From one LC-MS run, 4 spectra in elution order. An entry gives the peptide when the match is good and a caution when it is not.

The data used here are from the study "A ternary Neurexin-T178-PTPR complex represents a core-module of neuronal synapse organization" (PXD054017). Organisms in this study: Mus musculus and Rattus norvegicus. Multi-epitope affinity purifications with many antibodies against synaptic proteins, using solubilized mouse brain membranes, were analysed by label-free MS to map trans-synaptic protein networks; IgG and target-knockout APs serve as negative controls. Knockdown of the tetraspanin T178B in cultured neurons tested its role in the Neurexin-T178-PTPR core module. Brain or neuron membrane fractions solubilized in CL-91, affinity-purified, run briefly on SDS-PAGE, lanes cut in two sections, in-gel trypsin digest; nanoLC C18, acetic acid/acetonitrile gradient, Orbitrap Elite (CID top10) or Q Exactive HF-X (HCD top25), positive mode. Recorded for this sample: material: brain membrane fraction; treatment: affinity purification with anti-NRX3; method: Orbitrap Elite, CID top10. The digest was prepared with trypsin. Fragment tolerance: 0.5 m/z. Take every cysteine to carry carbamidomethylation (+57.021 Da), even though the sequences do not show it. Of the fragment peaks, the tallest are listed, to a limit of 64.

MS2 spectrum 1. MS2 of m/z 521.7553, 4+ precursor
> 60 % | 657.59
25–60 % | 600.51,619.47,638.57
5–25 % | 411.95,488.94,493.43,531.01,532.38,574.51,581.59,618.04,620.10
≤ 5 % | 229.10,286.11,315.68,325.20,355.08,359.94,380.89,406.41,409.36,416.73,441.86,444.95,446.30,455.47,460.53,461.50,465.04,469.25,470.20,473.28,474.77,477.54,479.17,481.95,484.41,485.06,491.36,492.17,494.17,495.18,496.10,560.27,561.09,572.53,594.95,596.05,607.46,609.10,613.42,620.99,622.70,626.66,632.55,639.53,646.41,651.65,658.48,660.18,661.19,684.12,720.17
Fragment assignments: y6 at 619.47, y8^2 +VV at 409.36, y11^2 +GS(fo)A at 531.01, y12^2 +S at 574.51, y13^2 +S at 618.04, y17^3 at 581.59, y18^3 +G at 600.51, y20^3 +GG at 638.57, y21^3 +G at 657.59, b11^2 at 469.25
Shortlist:
1. GGGGGGFRGFSSGS(fo)AVVSGGSRR | tentative
2. GGGGGGFRGFSS(fo)GSAVVSGGSRR | speculative
3. GGGGGGFRGFSSGSAVVSGGS(fo)RR | speculative
4. GGGGGGFRGFS(fo)SGSAVVSGGSRR | speculative

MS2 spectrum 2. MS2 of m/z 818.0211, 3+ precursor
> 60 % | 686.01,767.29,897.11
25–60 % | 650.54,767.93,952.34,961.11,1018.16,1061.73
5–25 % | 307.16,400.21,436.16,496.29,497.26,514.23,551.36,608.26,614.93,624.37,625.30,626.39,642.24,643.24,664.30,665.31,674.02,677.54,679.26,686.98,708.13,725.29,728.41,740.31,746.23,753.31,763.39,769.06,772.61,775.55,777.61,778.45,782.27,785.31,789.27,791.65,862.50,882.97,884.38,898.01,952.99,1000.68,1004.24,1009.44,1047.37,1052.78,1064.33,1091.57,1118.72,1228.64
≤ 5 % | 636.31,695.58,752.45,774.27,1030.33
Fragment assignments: y2 +CK at 307.16, y3 +E at 436.16, y4 +D at 551.36, y5 +I at 664.30, y6 +V at 763.39, y7 +V at 862.50, y9 +NS(fo) at 1091.57, y10 +H at 1228.64, y10^2 at 614.93, y11^2 +A at 650.54, y12^2 +A at 686.01, y13^2 +Y at 767.29, y15^2 +CV at 897.11, y16^2 +Q at 961.11, y17^2 +N at 1018.16, y18^2 +S at 1061.73, y19^2 +N at 1118.72, b4-H2O at 400.21, b5-H2O at 514.23, b6-H2O at 642.24, y19^3 or y6-NH3 at 746.23, y5 13C at 665.31
Shortlist:
1. ESNSNQCVYAAHNS(fo)VVIDECK | good
PTMs: formylation on S14; Molecular formula: C99H154N30O39S2; Intensity explained: 62%; Stretches of unproven order: E1-S2, C7-V8, N13-S14, C20-K21

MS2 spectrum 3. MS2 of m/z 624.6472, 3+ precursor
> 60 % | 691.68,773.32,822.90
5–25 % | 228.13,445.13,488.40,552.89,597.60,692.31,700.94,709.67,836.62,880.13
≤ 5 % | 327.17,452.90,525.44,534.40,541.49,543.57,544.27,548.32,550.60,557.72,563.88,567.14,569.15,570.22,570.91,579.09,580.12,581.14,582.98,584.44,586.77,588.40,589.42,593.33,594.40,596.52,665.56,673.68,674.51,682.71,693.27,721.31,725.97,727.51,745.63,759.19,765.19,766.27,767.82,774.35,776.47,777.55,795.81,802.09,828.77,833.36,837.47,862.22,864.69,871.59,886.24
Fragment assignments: y4 at 534.40, y7 +GNK at 833.36, y8^2 +A at 452.90, y9^2 +A at 488.40, y10^2 +E at 552.89, y12^2 +YN(deam) at 691.68, y13^2 +Y at 773.32, y14^2 +V at 822.90, y15^2 +N at 880.13, b2 +IN at 228.13, b3 +V at 327.17
Shortlist:
1. INVYYN(deam)EAAGNKYVPR | good
PTMs: deamidation on N6; Molecular formula: C85H126N22O26; Intensity explained: 65%; Stretches of unproven order: Y5-N6, G10-K12, Y13-R16

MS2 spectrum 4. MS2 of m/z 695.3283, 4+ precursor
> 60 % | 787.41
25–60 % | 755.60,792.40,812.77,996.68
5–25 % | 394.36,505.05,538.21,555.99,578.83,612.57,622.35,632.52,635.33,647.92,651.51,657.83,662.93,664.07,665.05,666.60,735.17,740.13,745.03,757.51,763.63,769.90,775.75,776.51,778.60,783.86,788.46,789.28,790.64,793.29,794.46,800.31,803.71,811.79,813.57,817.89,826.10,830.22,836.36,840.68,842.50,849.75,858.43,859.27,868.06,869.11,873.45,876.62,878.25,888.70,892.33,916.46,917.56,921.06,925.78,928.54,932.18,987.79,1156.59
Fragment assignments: no ion series assigned
Shortlist: no peptide assigned